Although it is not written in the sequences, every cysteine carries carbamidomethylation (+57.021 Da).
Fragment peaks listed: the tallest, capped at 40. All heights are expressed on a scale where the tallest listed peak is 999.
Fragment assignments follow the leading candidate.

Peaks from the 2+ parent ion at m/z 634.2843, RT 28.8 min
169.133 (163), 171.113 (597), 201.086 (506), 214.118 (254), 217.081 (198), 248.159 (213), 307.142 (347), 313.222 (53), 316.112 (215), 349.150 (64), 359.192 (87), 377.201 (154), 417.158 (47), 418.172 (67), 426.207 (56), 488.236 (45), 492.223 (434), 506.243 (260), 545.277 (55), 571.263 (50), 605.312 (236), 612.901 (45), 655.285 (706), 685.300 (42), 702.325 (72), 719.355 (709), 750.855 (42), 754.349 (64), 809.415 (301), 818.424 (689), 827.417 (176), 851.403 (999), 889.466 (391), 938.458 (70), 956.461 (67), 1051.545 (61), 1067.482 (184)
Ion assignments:
* 201.09 = b2
* 217.08 = internal N[Deamidated]T
* 307.14 = y2
* 316.11 = b3
* 349.15 = internal YGQ
* 417.16 = b4
* 418.17 = y3-NH3
* 426.21 = y7++
* 492.22 = y4
* 655.29 = y5
* 754.35 = y6
* 851.40 = y7
* 1067.48 = y9
First choice: AEN[Deamidated]TPVYGQCK (99%)
Molecular formula: C53H82N14O20S; Intensity explained: 45%; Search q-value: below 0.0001; From protein: Fetuin B (fetub, A0A1S3KK24); Organism: Salmo salar; Precursor neutral mass: 1266.554 Da

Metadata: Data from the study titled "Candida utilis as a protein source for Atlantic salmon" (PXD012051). The sample was prepared from Salmo salar. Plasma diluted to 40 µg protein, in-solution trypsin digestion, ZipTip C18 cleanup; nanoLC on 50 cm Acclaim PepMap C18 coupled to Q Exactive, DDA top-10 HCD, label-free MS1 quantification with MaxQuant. The sample was digested using trypsin. Analysis was carried out on Q Exactive.